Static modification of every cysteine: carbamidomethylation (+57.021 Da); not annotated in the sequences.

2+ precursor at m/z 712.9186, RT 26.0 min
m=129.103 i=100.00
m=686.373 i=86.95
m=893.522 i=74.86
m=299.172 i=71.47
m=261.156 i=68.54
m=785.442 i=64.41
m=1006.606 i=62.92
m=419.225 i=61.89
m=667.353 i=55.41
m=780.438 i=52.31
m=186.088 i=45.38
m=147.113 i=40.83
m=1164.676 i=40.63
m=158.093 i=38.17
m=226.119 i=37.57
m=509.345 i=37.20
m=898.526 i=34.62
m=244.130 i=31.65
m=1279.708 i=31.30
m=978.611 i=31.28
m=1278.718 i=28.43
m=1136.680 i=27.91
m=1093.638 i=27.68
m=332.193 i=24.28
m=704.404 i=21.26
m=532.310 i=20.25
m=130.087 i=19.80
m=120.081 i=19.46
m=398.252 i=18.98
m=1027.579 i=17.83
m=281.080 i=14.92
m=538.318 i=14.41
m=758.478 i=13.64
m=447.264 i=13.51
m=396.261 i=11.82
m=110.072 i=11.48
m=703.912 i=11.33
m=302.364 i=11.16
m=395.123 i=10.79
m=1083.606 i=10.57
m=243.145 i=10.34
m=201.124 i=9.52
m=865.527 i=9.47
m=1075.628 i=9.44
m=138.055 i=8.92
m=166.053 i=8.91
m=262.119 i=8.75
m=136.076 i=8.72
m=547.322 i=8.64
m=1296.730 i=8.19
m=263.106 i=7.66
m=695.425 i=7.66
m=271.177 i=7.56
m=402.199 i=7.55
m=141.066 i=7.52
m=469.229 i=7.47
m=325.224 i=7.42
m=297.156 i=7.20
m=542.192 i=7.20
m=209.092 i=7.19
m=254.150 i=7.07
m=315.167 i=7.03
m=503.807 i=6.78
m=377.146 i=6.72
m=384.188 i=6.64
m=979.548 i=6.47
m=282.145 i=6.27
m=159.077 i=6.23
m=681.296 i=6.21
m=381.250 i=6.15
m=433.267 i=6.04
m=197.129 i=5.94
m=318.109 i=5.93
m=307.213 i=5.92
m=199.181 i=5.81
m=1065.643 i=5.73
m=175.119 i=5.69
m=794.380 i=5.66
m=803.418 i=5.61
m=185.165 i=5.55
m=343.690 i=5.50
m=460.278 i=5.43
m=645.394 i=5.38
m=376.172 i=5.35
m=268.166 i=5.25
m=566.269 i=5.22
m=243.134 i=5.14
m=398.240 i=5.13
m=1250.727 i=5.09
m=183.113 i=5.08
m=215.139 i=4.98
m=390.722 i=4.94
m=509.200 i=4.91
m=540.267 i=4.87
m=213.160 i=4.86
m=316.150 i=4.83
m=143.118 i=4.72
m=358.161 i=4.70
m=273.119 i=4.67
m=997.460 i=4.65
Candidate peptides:
#1 AGLRPGDIIISANK (99%)
Share of listed intensity explained: 60%; Bonds covered: 8 of 13; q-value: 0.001; Measured neutral mass: 1423.823 Da
Marked peaks: 129.103 y1-H2O, 130.087 y1-NH3, 141.066 int(SA-H2O), 147.113 y1, 158.093 int(AN-CO), 159.077 int(SA), 183.113 int(IS-H2O), 186.088 int(AN), 201.124 int(IS), 243.145 y2-H2O, 244.130 y2-NH3, 261.156 y2, 273.119 int(SAN), 315.167 y3-NH3, 332.193 y3, 390.722 b8^2, 398.252 b4, 402.199 y4-NH3, 419.225 y4, 447.264 b9^2, 503.807 b10^2, 532.310 y5, 538.318 b11-H2O^2, 547.322 b11^2, 645.394 y6, 667.353 b7, 703.912 p-H2O^2, 704.404 p-NH3^2, 758.478 y7, 780.438 b8, 865.527 a9, 893.522 b9, 978.611 a10, 1006.606 b10, 1027.579 y10, 1065.643 a11, 1075.628 b11-H2O, 1093.638 b11, 1136.680 a12, 1164.676 b12, 1250.727 a13, 1278.718 b13

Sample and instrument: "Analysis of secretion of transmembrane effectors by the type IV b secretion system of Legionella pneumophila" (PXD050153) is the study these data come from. The sample comes from Legionella pneumophila. Proteolysis: trypsin. Spectra from Q Exactive, fragmentation method HCD.